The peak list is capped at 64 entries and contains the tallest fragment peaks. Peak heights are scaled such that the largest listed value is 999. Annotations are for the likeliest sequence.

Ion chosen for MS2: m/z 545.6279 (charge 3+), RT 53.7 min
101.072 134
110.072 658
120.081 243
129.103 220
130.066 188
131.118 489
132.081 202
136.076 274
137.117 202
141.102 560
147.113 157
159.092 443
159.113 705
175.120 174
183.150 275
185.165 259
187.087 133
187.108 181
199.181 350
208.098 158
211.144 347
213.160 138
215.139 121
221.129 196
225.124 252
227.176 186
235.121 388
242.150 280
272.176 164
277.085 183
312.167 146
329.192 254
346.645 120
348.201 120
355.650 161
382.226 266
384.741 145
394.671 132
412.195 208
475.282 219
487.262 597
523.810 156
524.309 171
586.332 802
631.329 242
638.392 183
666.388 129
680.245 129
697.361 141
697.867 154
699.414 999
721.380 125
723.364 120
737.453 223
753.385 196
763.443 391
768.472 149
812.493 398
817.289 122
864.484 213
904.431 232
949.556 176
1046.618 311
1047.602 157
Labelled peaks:
175.120: y1 +R
329.192: y3 +PG
487.262: y5 +GT
586.332: y6 +V
699.414: y7 +I
812.493: y8 +I
949.556: y9 +H
475.282: y9^2
1046.618: y10 +P
523.810: y10^2
697.361: y13^2 +M[+15.9949]EA
242.150: b2 +LQ
412.195: b7^2
312.167: y3-NH3
225.124: b2-NH3
348.201: int(PHI)
101.072: immonium Q
110.072: immonium H
524.309: y10^2 iso1
697.867: y13^2 iso1
Candidates:
- LQM[+15.9949]EAPHIIVGTPGR, probability 99%
Modified residues: oxidation on M3; Chemical formula: C71H119N21O21S; Precursor mass error: +0.5 ppm; Intensity explained: 38%; Cleavages seen: 9 of 14; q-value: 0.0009; Protein match: Eukaryotic initiation factor 4A-I (EIF4A1, P60842); Protein positions: 147-161; Organism: Homo sapiens; Residues the ladder does not order: L1-Q2, M3-A5, G11-T12, P13-G14

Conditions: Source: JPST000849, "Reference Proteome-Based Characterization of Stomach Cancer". Sample origin: Homo sapiens. Recorded for this sample: strain: SNU-1; material: cells; health: stomach cancer; fraction: fraction 7. Proteins were proteolysed with trypsin. The fragmentation method was HCD, and the measurements were made on Q Exactive.